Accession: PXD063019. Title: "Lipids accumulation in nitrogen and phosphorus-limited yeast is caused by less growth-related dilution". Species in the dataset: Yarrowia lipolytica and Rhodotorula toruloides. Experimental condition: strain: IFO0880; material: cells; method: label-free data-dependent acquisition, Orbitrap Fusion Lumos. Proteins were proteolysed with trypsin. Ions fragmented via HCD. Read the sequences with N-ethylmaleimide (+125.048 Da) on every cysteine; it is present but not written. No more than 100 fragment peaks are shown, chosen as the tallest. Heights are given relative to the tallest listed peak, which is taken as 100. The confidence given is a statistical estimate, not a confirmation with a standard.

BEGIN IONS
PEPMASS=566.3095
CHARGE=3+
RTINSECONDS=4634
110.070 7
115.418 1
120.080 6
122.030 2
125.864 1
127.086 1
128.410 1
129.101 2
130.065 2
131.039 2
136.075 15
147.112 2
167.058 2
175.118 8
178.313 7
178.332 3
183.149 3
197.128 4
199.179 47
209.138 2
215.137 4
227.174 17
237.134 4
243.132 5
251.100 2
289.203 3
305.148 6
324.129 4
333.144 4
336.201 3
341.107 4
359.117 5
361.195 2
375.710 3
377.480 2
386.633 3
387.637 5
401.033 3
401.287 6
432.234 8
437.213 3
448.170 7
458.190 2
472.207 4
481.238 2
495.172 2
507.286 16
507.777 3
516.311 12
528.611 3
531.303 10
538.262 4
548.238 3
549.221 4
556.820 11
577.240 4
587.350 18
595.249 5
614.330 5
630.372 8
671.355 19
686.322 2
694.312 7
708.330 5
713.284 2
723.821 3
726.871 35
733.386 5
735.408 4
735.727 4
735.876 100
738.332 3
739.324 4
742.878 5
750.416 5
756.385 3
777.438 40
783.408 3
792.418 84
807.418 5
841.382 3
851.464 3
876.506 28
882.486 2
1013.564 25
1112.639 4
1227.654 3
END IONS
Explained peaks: 110.070 = Imm-H, 120.080 = Imm-F, 175.118 = y1, 199.179 = a2, 209.138 = internal VH-CO, 215.137 = internal LE-CO, 227.174 = b2, 237.134 = internal VH, 243.132 = internal LE, 336.201 = internal VHV, 341.107 = internal END-H2O, 359.117 = internal END, 361.195 = y2, 432.234 = y3, 458.190 = internal ENDV, 507.286 = y8²⁺, 528.611 = y13³⁺, 531.303 = y4, 556.820 = y9²⁺, 614.330 = y10²⁺, 630.372 = y5, 671.355 = y11²⁺, 726.871 = y12-H2O²⁺, 735.876 = y12²⁺, 777.438 = y6, 783.408 = y13-H2O²⁺, 792.418 = y13²⁺, 876.506 = y7, 1013.564 = y8, 1112.639 = y9, 1227.654 = y10
Match: ILENDVHVFVVAWR
Confidence in the match: 0.99
PTMs: none
Calculated monoisotopic mass: 1695.9097 Da
Mass error: -1.8 ppm
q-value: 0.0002
Observed mass: 1695.907 Da